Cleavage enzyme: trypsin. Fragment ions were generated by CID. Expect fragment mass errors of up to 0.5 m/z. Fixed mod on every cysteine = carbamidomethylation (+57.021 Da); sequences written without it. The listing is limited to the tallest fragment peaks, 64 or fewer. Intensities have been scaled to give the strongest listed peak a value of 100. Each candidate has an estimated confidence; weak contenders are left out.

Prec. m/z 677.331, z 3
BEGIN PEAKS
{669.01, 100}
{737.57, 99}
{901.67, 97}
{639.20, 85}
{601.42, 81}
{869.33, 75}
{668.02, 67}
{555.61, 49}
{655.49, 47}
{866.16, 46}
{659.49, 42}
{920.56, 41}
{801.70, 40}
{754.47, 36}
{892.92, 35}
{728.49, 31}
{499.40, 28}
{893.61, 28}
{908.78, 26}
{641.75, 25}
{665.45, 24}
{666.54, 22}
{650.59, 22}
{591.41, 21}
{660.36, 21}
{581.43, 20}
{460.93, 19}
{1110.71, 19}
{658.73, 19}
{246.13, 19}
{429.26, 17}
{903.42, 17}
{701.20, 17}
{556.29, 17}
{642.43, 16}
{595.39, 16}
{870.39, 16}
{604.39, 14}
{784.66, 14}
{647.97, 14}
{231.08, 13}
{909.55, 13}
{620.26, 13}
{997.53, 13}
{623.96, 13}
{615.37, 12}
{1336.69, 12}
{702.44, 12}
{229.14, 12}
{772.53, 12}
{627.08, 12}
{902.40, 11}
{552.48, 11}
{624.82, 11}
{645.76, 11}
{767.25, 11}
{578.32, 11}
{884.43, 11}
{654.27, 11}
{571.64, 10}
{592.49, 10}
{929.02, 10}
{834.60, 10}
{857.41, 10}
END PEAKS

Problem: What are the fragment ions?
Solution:
- y2, 246.13
- y5, 591.41
- y6, 754.47
- y7, 869.33
- y8, 997.53
- y8(2+), 499.40
- y9, 1110.71
- y9(2+), 555.61
- y10(2+), 620.26
- y11, 1336.69
- y11(2+), 669.01
- y12(2+), 737.57
- y13(2+), 801.70
- y14(2+), 866.16
- y15(2+), 901.67
- y15(3+), 601.42
- b2, 229.14
- b4, 429.26
- b8, 920.56
- b8(2+), 460.93
- b10(2+), 581.43
- b15(2+), 892.92
- b11(2+) or y16(3+), 639.20
- y5 isotope, 592.49
- y7 isotope, 870.39

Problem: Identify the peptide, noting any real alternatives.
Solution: DLAEKHPEIKDYSEEAR, almost certain

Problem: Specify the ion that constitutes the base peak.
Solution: m/z 669.01: y11(2+), the last 11 residues (PEIKDYSEEAR), charge 2+.